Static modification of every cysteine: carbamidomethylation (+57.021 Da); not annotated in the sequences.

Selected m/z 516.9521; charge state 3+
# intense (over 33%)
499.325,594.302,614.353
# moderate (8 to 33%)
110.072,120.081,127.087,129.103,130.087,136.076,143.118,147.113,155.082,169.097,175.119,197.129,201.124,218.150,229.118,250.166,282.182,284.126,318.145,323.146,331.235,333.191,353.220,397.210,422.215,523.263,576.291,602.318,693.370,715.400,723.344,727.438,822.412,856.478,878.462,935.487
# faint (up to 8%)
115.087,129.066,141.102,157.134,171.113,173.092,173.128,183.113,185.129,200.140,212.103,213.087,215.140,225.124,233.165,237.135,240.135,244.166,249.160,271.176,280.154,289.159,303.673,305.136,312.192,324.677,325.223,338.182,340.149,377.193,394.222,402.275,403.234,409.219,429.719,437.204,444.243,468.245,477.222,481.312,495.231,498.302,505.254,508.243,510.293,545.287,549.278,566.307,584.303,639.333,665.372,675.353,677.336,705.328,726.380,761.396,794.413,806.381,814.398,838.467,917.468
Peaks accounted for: 110.072 -> immonium H | 129.103 -> y1-H2O | 130.087 -> y1-NH3 | 147.113 -> y1 | 200.140 -> y2-H2O | 201.124 -> y2-NH3 | 218.150 -> y2 | 250.166 -> y5 2+ | 282.182 -> internal-PAI | 284.126 -> internal-DPA | 331.235 -> y3 | 338.182 -> internal-HVT | 353.220 -> internal-PAIA | 397.210 -> internal-IDPA | 402.275 -> y4 | 409.219 -> internal-HVTA | 499.325 -> y5 | 614.353 -> y6 | 727.438 -> y7 | 794.413 -> a8 | 822.412 -> b8
Candidates:
* AQHVTAVDIDPAIAK - 95%
* AQHVTADVIDPAIAK - 5%
Modifications: none
Calculated mass: 1547.8308 Da
Mass error: +2.4 ppm
Share of listed intensity explained: 37%
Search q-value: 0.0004
Source protein: Protein-L-isoaspartate O-methyltransferase (WI38_06490, A0A117XNQ5)
Location: 99-113
Neutral mass: 1547.834 Da

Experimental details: The specimen is from Burkholderia sp. H5.7(2011). Experimental condition: strain: SRS-46; genome: SAMN08567954; material: cells; treatment: uranyl nitrate; dose: 1000 µM uranium; time: 1 day; medium: 4 M medium with 0.04% yeast extract. enzyme=trypsin. Mass spectrometer used: Q Exactive.